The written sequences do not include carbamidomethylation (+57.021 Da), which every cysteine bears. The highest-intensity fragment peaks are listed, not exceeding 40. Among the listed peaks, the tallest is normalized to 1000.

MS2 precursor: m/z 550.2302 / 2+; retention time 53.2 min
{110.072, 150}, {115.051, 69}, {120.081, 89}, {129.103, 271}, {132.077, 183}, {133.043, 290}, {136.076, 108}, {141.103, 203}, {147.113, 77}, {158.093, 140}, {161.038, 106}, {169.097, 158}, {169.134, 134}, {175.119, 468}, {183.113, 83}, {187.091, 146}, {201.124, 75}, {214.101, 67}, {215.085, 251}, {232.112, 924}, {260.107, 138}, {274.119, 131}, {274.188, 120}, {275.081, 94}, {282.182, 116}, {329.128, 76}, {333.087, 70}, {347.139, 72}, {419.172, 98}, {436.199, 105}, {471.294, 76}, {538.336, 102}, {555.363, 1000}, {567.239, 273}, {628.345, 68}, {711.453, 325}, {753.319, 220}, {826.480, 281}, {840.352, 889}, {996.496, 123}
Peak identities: 133.043 a1; 158.093 y1-NH3; 175.119 y1; 232.112 a2; 260.107 b2; 274.119 int. SW; 329.128 b3-H2O; 347.139 b3; 419.172 y3-NH3; 436.199 y3; 567.239 y4; 753.319 y5; 840.352 y6
Rank 1: CVSWMCTR
Chance of being right: 0.99
Mods: only the fixed ones | Elemental formula: C44H70N14O13S3 | Mass error: +4.5 ppm | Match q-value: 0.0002 | Source protein: WD repeat and FYVE domain-containing protein 1 (Wdfy1, E9Q4P1) | Taxon: Mus musculus | Neutral mass: 1098.446 Da

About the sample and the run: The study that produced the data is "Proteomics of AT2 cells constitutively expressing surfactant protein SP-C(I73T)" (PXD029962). organism=Mus musculus. Experimental condition: strain: C57BL/6J; material: isolated lung alveolar type 2 cells; genotype: Sftpc I73T knock-in with Emc3 deletion in AT2 cells (I73T/CreERT;Emc3 flox/flox). Cleaved with trypsin. Recorded with HCD fragmentation (instrument: Q Exactive HF).